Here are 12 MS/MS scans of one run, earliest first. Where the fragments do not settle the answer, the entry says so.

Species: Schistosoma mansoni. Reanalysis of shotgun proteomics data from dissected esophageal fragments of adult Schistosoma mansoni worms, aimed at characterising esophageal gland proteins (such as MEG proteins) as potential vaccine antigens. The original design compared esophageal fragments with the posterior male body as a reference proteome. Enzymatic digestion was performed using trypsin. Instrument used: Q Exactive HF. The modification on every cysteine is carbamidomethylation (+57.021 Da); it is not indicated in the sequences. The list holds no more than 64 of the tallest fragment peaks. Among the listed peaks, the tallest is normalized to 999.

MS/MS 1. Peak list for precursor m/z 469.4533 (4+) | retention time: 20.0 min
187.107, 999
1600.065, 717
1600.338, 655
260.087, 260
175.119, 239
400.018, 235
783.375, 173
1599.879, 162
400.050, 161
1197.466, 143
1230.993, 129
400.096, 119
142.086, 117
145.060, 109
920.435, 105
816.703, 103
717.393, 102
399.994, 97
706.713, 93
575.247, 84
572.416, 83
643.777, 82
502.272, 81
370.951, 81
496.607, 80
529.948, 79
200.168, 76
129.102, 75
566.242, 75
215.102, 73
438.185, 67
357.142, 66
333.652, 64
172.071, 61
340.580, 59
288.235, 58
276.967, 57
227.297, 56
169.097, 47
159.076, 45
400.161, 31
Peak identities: nothing assigned
Ranked matches: unidentified

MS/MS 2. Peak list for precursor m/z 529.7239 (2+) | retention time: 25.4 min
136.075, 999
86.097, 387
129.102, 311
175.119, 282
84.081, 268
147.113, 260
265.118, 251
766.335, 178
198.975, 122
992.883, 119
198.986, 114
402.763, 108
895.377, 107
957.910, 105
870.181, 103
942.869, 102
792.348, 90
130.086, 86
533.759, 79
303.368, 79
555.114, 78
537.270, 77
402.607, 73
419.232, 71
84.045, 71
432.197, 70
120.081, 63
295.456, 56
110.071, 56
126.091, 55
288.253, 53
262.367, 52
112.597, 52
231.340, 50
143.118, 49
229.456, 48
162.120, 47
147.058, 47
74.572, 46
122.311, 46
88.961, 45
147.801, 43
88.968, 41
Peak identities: 147.113 -> y1, 537.270 -> y4, 766.335 -> y6, 895.377 -> y7, 129.102 -> y1-H2O, 130.086 -> y1-NH3, 265.118 -> a2, 84.045 -> Imm-E-H2O, 84.081 -> Imm-K-NH3, 120.081 -> Imm-F, 136.075 -> Imm-Y
Ranked matches:
#1 YENDDFQK (0.85)
#2 another sequence or form (0.15)

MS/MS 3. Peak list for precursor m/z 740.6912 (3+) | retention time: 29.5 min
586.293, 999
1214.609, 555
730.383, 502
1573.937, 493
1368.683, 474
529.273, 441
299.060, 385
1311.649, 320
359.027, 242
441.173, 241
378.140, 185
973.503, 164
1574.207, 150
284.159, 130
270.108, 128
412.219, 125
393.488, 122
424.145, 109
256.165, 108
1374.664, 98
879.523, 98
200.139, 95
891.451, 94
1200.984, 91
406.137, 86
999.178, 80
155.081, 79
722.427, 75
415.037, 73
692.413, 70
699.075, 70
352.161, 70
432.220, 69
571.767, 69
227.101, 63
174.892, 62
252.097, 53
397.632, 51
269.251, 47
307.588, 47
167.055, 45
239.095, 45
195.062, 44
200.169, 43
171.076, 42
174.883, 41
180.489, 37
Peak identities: nothing assigned
Ranked matches: not identified

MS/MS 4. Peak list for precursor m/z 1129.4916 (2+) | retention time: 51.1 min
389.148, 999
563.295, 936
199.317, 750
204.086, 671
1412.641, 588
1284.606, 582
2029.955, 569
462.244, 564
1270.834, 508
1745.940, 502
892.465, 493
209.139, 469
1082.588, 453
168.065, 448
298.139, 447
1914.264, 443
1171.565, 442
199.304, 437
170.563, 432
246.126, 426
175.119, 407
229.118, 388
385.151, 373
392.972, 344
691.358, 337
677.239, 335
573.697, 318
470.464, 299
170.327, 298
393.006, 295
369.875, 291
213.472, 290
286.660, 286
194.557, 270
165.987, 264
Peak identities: nothing assigned
Ranked matches: not identified

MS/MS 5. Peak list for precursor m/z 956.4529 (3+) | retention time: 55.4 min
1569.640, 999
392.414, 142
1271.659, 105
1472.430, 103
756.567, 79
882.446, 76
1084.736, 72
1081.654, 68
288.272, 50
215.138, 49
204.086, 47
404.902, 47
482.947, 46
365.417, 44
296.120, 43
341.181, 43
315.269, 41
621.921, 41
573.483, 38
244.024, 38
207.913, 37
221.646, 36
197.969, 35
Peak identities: nothing assigned
Ranked matches: no reliable match

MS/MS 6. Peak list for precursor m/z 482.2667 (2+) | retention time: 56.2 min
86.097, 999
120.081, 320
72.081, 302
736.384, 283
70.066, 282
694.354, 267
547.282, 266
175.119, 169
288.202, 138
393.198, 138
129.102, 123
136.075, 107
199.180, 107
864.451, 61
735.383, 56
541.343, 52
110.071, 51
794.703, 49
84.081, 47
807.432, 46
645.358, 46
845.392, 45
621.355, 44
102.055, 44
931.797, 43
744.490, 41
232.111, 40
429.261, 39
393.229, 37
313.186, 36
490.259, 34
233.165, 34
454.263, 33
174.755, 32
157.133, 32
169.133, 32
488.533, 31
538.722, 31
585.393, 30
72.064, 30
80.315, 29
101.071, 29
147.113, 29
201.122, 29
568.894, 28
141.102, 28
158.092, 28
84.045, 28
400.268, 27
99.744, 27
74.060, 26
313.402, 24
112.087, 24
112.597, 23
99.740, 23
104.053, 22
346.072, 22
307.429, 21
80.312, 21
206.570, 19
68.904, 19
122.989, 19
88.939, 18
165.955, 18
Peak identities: 175.119 -> y1, 490.259 -> y4, 547.282 -> y5, 694.354 -> y6, 807.432 -> y7, 864.451 -> y8, 158.092 -> y1-NH3, 129.102 -> a2, 201.122 -> int. LS, 72.081 -> Imm-V, 86.097 -> Imm-L/I, 112.087 -> Imm-R-NH3, 120.081 -> Imm-F
Ranked matches:
#1 VGLFGLSDR (0.95)

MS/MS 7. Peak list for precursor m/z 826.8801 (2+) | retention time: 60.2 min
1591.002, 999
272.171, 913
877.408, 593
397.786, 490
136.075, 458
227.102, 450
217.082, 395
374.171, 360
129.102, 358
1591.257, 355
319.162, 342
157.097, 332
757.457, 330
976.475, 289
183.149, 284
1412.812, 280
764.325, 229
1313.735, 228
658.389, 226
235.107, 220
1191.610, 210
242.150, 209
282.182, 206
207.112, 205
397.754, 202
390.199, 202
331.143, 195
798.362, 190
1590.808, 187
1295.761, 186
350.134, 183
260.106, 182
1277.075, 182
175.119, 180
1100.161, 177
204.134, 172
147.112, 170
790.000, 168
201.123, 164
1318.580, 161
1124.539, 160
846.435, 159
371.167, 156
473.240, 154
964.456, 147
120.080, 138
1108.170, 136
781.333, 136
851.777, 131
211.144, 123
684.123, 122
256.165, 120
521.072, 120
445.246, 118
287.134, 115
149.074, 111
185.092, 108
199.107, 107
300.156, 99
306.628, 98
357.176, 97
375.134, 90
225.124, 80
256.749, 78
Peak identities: 147.112 -> y1, 204.134 -> y2, 319.162 -> y3, 473.240 -> y5, 201.123 -> b2, 129.102 -> y1-H2O, 136.075 -> Imm-Y
Ranked matches:
#1 ISLNESYAAACGPDGK (0.30)
#2 another sequence or form (0.70)

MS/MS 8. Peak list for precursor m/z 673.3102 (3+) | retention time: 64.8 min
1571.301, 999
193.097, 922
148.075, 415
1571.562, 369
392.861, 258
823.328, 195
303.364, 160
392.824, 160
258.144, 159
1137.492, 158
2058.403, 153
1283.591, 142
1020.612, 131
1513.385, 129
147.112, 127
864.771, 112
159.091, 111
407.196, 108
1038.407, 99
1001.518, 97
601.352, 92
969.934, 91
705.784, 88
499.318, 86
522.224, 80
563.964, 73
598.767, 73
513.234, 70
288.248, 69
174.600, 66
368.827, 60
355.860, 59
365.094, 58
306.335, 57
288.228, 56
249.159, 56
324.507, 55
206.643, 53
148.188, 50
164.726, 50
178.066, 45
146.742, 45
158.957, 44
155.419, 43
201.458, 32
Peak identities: nothing assigned
Ranked matches: unidentified

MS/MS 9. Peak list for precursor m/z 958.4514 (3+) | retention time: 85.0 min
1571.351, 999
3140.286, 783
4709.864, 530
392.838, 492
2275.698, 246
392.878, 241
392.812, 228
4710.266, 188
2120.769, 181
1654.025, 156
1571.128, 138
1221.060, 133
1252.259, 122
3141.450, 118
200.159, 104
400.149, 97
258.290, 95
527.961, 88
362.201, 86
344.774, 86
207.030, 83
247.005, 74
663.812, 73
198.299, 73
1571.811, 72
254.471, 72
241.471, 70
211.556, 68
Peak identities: nothing assigned
Ranked matches: not identified

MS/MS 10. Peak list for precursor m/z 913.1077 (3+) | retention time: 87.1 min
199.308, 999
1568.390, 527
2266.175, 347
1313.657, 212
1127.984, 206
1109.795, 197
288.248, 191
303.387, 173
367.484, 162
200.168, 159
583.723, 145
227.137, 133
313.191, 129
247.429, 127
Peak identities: nothing assigned
Ranked matches: none found

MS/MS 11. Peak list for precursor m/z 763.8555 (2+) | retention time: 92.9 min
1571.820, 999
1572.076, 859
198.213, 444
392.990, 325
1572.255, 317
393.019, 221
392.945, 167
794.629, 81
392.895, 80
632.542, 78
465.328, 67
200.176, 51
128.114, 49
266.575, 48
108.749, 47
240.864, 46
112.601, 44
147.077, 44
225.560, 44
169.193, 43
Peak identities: nothing assigned
Ranked matches: unassigned

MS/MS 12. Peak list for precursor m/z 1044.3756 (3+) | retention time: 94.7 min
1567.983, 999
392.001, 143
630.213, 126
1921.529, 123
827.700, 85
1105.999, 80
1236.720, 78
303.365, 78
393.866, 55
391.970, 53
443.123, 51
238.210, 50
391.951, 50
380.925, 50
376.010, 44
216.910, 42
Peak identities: nothing assigned
Ranked matches: unassigned